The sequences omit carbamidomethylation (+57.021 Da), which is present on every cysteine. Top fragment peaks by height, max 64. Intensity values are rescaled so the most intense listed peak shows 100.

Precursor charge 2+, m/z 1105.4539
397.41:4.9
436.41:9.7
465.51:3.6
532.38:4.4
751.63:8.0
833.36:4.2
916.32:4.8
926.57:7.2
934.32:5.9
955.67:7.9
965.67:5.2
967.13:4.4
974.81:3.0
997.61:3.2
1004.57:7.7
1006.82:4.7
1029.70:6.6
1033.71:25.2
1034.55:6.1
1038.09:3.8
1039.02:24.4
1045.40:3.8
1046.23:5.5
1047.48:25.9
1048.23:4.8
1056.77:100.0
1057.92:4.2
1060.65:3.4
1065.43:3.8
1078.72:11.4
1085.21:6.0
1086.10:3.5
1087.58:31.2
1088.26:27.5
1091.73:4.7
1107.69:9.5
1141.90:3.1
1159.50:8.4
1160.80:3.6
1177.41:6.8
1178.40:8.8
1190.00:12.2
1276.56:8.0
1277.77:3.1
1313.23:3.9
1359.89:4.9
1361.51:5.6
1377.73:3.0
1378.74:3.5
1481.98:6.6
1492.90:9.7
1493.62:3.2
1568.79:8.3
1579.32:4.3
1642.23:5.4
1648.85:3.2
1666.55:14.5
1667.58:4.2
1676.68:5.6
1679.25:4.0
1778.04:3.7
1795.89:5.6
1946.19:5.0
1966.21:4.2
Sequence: GGQTAESSDTSGVS(ph)DSDLSTTK
Reliability: low, 55%
Other candidates: GGQTAESSDTSGVSDS(ph)DLSTTK - very low, 25%; GGQTAESSDTSGVSDSDLS(ph)TTK - very low, 5%
Source protein: Protein PARALOG OF AIPP2 (PAIPP2, F4KE59)
Neutral mass: 2208.893 Da
Explained peaks, taking the likeliest candidate: b5-18 at 397.41, y4 at 436.41, y5-17 at 532.38, y7 at 751.63, b9 at 833.36, b11-17 at 1004.57, y9 at 1033.71, p-98^2 at 1056.77, b12-18 at 1060.65, b12 at 1078.72, y11-98 at 1091.73, b13-18 at 1159.50, b13-17 at 1160.80, y11 at 1190.00, y13-18 at 1359.89, y13 at 1377.73, y15-98 at 1481.98, y14 at 1492.90, y16-98 at 1568.79, y16-18 at 1648.85, y16 at 1666.55, y16 13C at 1667.58, y17-18 at 1778.04, y17 at 1795.89, b21-98 at 1966.21

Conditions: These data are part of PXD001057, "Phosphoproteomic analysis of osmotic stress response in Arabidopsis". In terms of species, the sample is from Arabidopsis thaliana. Measured on LTQ Orbitrap. Fragments were measured at unit resolution, so match them within 0.5 m/z.